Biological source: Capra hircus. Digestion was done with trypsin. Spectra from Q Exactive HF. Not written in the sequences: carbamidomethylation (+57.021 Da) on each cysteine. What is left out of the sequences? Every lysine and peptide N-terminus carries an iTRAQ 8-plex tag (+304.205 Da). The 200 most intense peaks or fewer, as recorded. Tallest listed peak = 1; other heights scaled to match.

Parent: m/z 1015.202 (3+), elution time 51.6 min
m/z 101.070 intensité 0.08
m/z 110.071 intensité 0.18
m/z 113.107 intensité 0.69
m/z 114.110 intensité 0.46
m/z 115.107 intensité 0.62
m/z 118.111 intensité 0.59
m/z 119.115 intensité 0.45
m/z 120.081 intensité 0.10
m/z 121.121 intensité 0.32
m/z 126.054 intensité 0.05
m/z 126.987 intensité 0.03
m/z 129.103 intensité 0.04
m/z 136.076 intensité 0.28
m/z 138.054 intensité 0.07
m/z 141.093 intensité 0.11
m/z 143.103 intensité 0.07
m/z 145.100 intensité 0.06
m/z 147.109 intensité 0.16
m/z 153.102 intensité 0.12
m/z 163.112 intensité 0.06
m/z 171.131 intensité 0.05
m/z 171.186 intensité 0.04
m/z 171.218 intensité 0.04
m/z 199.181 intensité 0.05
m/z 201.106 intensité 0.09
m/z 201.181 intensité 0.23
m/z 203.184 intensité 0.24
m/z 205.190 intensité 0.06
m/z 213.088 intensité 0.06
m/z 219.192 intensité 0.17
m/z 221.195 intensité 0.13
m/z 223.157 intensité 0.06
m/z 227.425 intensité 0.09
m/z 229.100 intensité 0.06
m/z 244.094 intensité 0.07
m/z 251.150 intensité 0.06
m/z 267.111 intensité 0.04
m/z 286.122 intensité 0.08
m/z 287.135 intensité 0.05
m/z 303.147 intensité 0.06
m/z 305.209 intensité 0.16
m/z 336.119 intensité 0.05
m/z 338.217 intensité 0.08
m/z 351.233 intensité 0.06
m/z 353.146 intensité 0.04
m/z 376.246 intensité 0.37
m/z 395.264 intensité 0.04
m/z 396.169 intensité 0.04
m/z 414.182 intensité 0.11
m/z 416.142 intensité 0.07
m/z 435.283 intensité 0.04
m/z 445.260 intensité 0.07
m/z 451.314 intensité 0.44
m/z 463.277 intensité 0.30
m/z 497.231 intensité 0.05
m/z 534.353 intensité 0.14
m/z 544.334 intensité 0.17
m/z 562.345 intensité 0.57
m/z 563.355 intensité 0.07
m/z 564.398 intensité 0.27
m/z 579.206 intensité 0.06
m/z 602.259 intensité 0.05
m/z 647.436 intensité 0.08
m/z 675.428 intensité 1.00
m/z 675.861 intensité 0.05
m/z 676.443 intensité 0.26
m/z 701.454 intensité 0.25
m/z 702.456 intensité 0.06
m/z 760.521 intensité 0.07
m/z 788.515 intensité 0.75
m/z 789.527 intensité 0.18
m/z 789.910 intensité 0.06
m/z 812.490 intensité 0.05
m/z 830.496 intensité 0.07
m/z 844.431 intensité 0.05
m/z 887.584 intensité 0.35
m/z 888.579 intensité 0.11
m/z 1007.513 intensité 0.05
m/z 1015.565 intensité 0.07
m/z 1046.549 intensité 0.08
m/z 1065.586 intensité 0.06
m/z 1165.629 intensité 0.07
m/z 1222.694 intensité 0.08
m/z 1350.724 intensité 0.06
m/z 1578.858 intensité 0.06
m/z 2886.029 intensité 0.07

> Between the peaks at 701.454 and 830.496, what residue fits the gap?
For a gap of 129.042, the match is glutamate (E), with residue mass 129.043.

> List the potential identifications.
ASVLIVYGDQDPMGQTSFEHLK
Reliability: 99%
Also possible: none

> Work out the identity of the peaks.
| m/z | ion |
|---|---|
| 451.314 | y1 |
| 564.398 | y2 |
| 701.454 | y3 |
| 351.233 | y3^2+ |
| 830.496 | y4 |
| 1165.629 | y7 |
| 1350.724 | y9 |
| 675.861 | y9^2+ |
| 789.910 | y11^2+ |
| 376.246 | b1 |
| 463.277 | b2 |
| 562.345 | b3 |
| 675.428 | b4 |
| 788.515 | b5 |
| 887.584 | b6 |
| 1222.694 | b9 |
| 812.490 | y4-18 |
| 544.334 | b3-18 |
| 435.283 | a2 |
| 534.353 | a3 |
| 647.436 | a4 |
| 760.521 | a5 |
| 201.106 | internal PM-28 |
| 229.100 | internal PM |
| 251.150 | internal HL |
| 286.122 | internal PMG |
| 287.135 | internal GQT |
| 101.070 | imm Q |
| 110.071 | imm H |
| 136.076 | imm Y |
| 305.209 | cleaved tag |
| 113.107 | reporter |
| 114.110 | reporter |
| 115.107 | reporter |
| 118.111 | reporter |
| 119.115 | reporter |
| 121.121 | reporter |
| 702.456 | y3 M+1 |

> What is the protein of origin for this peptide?
Putative protein-lysine deacylase ABHD14B (ABHD14B, A0A452FQK4), residues 152 to 173.

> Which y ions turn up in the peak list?
y1, y2, y3, y4, y7, y9 and y11.

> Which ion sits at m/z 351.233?
The ion at m/z 351.233 is y3^2+, corresponding to the last 3 residues (HLK), charge 2+.